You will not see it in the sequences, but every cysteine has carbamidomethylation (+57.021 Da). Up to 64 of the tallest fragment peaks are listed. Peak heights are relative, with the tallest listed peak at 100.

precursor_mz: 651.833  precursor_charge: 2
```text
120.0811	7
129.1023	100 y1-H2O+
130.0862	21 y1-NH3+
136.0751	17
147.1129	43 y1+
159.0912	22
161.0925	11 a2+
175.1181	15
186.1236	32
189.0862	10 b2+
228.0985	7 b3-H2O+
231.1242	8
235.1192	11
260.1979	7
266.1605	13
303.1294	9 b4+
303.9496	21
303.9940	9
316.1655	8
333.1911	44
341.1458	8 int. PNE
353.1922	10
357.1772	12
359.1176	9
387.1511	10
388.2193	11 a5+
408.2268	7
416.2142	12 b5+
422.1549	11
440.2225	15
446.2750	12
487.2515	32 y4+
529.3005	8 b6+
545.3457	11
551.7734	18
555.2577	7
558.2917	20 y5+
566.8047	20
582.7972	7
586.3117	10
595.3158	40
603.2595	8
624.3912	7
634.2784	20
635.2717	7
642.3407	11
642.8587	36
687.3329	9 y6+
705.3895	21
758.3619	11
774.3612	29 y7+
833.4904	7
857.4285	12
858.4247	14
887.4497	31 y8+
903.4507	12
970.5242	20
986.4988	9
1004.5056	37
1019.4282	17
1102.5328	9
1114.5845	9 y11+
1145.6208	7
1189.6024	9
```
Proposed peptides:
- TSGGLLSEAPNEK, firm, 99%
Modifications: none
Chemical formula: C54H91N15O22
Explained intensity: 35%
Bond coverage: 8 of 12
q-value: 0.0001
From protein: Ribosome biogenesis protein NOP53 (NOP53, Q9NZM5)
Organism: Homo sapiens
Order not fixed by the main ion series: T1-S2, P10-E12

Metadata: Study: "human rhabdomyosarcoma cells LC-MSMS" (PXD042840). The sample was sourced from Homo sapiens. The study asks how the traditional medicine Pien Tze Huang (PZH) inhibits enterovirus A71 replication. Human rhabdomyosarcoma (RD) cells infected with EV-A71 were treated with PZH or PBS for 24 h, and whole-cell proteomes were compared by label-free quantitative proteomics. Cells lysed in 8 M urea, reduced, alkylated with iodoacetamide, trypsin digested, C18 desalted; nanoLC on C18 column, Q Exactive HF-X, positive DDA top 40 HCD, m/z 350-1500, label-free. Conditions of this sample: strain: RD cell line; EV-A71 strain H; material: cells; medium: DMEM with 2% FBS; treatment: EV-A71 infection + Pien Tze Huang; dose: 20 µg/mL Pien Tze Huang; MOI 0.01; time: 24 h. Digestion of the proteins employed trypsin. Dissociation method: HCD.